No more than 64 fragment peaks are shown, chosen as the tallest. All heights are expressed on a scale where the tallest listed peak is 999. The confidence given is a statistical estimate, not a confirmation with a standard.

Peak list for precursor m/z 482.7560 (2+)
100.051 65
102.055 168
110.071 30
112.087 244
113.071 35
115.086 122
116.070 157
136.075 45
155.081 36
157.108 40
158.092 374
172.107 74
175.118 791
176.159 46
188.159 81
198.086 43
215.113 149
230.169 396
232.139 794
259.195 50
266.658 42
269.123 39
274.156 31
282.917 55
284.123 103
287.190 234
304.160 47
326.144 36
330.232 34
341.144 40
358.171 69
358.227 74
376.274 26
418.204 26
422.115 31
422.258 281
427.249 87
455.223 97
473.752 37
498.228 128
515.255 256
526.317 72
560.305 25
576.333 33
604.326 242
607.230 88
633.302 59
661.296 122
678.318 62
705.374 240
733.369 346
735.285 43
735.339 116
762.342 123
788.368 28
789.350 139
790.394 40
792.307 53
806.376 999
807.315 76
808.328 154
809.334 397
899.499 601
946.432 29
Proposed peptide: (tmt)-GYPGEGR
Assignment confidence: very strong
Competing matches: none in contention
Elemental formula: C39[13C]4H66N11[15N]O13
Calculated monoisotopic mass: 963.4977 Da
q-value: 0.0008
From protein: Uncharacterized protein (NEMVEDRAFT_v1g240988, A7RVK1)
Residues: 137-143
Precursor neutral mass: 963.497 Da
Labelled peaks: 102.055 is imm. E | 112.087 is imm. R-NH3 | 136.075 is imm. Y | 155.081 is int. PG | 157.108 is y(1)-H2O | 158.092 is y(1)-NH3 | 175.118 is y(1) | 215.113 is y(2)-NH3 | 230.169 is whole tag | 232.139 is y(2) | 259.195 is a(1) | 284.123 is int. PGE | 287.190 is b(1) | 341.144 is int. PGEG | 418.204 is y(4) | 422.258 is a(2) | 473.752 is precursor-H2O^2 | 498.228 is y(5)-NH3 | 515.255 is y(5) | 576.333 is a(4) | 604.326 is b(4) | 661.296 is y(6)-NH3 | 678.318 is y(6) | 705.374 is a(5) | 733.369 is b(5) | 790.394 is b(6)

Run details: This one is from Nematostella vectensis. Sample conditions: material: decellularized mesoglea (extracellular matrix). Proteins were subjected to digestion with trypsin. The instrument was Q Exactive.